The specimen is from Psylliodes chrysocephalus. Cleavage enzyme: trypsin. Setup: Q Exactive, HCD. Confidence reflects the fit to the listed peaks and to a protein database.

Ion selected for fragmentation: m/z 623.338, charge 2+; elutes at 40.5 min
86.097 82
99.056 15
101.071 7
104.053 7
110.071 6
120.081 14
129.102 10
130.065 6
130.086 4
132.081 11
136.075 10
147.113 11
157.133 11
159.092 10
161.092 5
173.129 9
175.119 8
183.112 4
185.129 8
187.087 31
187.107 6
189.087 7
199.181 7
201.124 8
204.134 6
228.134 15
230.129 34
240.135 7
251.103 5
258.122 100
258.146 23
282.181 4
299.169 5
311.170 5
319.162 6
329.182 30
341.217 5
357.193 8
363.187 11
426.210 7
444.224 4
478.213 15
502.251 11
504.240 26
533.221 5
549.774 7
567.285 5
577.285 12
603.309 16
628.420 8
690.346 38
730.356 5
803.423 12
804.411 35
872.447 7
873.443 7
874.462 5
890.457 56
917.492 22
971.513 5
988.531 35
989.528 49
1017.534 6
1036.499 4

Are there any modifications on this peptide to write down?
No reportable modification.

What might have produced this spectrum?
  SGIAINLVDSEK	high, 99%

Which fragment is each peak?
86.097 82 imm(L/I)
99.056 15 unassigned
101.071 7 unassigned
104.053 7 unassigned
110.071 6 unassigned
120.081 14 unassigned
129.102 10 y1-H2O
130.065 6 unassigned
130.086 4 y1-NH3
132.081 11 unassigned
136.075 10 unassigned
147.113 11 y1
157.133 11 unassigned
159.092 10 unassigned
161.092 5 unassigned
173.129 9 unassigned
175.119 8 unassigned
183.112 4 unassigned
185.129 8 unassigned
187.087 31 unassigned
187.107 6 unassigned
189.087 7 unassigned
199.181 7 unassigned
201.124 8 unassigned
204.134 6 unassigned
228.134 15 unassigned
230.129 34 unassigned
240.135 7 b3-H2O
251.103 5 unassigned
258.122 100 unassigned
258.146 23 b3
282.181 4 unassigned
299.169 5 internal AIN
311.170 5 b4-H2O
319.162 6 unassigned
329.182 30 b4
341.217 5 internal INL
357.193 8 unassigned
363.187 11 y3
426.210 7 unassigned
444.224 4 unassigned
478.213 15 y4
502.251 11 unassigned
504.240 26 unassigned
533.221 5 unassigned
549.774 7 unassigned
567.285 5 unassigned
577.285 12 y5
603.309 16 unassigned
628.420 8 unassigned
690.346 38 unassigned
730.356 5 unassigned
803.423 12 unassigned
804.411 35 y7
872.447 7 unassigned
873.443 7 unassigned
874.462 5 unassigned
890.457 56 unassigned
917.492 22 y8
971.513 5 y9-NH3
988.531 35 y9
989.528 49 unassigned
1017.534 6 unassigned
1036.499 4 unassigned

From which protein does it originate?
RNA helicase (PSYICH_LOCUS6278, A0A9P0CRV1), residues 422 to 433.

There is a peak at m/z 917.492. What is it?
The ion observed at m/z 917.492 is y8. It represents the last 8 residues (INLVDSEK), charge 1+.